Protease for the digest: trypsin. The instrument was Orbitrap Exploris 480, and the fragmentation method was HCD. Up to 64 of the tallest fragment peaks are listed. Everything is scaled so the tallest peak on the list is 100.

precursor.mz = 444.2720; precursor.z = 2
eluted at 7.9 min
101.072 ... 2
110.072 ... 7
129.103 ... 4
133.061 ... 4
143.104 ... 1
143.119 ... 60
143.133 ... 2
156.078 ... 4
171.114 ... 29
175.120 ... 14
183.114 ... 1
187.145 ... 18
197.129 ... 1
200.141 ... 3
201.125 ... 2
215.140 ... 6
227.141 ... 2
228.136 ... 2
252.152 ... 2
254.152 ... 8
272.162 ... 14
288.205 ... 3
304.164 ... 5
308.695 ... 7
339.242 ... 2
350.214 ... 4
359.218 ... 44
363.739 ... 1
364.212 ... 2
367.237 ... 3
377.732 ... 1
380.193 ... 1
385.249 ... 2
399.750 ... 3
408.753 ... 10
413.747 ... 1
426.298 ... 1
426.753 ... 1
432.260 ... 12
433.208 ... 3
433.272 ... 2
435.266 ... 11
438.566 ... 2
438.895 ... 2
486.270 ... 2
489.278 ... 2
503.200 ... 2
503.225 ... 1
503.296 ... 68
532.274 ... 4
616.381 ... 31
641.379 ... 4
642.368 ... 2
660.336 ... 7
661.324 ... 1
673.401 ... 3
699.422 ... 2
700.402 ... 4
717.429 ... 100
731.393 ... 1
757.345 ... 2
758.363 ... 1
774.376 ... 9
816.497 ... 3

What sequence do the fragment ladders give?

The neutral mass calculated from the precursor m/z 444.2720 and charge 2+ is 886.529 Da.

y ladder, starting at 19.018 for water plus a proton, read from the C-terminus:
y1 175.120: +156.102 = R
y2 304.164: +129.044 = E
y3 432.260: +128.096 = K
y4 503.296: +71.036 = A
y5 616.381: +113.085 = L/I
y6 717.429: +101.048 = T
y7 816.497: +99.068 = V
Intact peptide (MH+) less the final y ion: 71.04 = A

Take a proton (1.007) as the start and read the b series from the N-terminus:
b2 171.114: +170.107 = a gap (could be A + V, or G + L/I, in either order)
b3 272.162: +101.048 = T
b4 385.249: +113.087 = L/I

For the matched peptide, AVTIAKER, the calculated mass is 886.524 Da. These steps cannot tell L from I.

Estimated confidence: firm
Matched peaks:
175.120 → y1 +R
304.164 → y2 +E
432.260 → y3 +K
503.296 → y4 +A
252.152 → y4^2
616.381 → y5 +I
308.695 → y5^2
717.429 → y6 +T
359.218 → y6^2
816.497 → y7 +V
408.753 → y7^2
171.114 → b2 +AV
272.162 → b3 +T
385.249 → b4 +I
486.270 → y4-NH3
699.422 → y6-H2O
700.402 → y6-NH3
350.214 → y6-H2O^2
399.750 → y7-H2O^2
254.152 → b3-H2O
367.237 → b4-H2O
143.119 → a2
435.266 → prec-H2O^2
183.114 → VT-H2O internal
187.145 → TI-CO internal
197.129 → TI-H2O internal
200.141 → AK internal
201.125 → VT internal
215.140 → TI internal